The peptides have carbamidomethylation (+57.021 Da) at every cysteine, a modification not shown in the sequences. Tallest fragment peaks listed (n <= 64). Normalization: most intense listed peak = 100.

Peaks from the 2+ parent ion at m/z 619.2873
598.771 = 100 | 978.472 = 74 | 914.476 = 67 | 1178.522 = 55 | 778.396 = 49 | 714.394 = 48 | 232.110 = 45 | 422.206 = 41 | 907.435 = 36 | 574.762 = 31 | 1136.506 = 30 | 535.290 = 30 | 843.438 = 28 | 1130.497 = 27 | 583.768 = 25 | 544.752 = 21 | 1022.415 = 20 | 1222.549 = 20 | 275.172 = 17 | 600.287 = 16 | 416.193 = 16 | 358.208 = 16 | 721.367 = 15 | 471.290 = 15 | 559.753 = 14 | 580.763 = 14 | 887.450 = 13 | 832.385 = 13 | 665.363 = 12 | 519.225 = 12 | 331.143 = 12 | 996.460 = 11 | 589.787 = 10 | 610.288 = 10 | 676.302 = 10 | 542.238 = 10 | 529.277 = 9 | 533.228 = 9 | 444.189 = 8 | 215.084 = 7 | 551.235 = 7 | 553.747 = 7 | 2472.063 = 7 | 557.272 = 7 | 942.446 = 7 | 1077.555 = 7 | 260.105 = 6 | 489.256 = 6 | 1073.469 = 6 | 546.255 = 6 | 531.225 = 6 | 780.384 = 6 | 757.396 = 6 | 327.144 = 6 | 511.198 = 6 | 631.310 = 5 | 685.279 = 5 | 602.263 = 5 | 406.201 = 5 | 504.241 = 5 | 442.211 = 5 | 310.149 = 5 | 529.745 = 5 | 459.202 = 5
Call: CVAEGWLM(ox)GAK - 99%
Modifications: oxidation on M8
Molecular formula: C53H84N14O16S2
Calculated mass: 1236.5631 Da
Precursor mass error: -2.5 ppm
Matched intensity: 45%
Bonds covered: 7 of 10
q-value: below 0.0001
From protein: Probable proline dehydrogenase, mitochondrial (SPCC70.03c, O74524)
Protein positions: 317-327
Organism: Schizosaccharomyces pombe
Assigned peaks: 275.172 [y3] | 422.206 [y4] | 535.290 [y5] | 721.367 [y6] | 778.396 [y7] | 907.435 [y8] | 978.472 [y9] | 260.105 [b2] | 331.143 [b3] | 358.208 [y4-CH4SO] | 471.290 [y5-CH4SO] | 714.394 [y7-CH4SO] | 843.438 [y8-CH4SO] | 914.476 [y9-CH4SO] | 685.279 [b6-H2O] | 232.110 [a2] | 610.288 [prec-H2O²⁺] | 444.189 [int(AEGW)]

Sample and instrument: Organism of origin: Schizosaccharomyces pombe 927. Experimental condition: material: mitochondria; extract: anti-cMyc immunoprecipitate. Proteins were digested with trypsin. Data acquired on timsTOF Pro.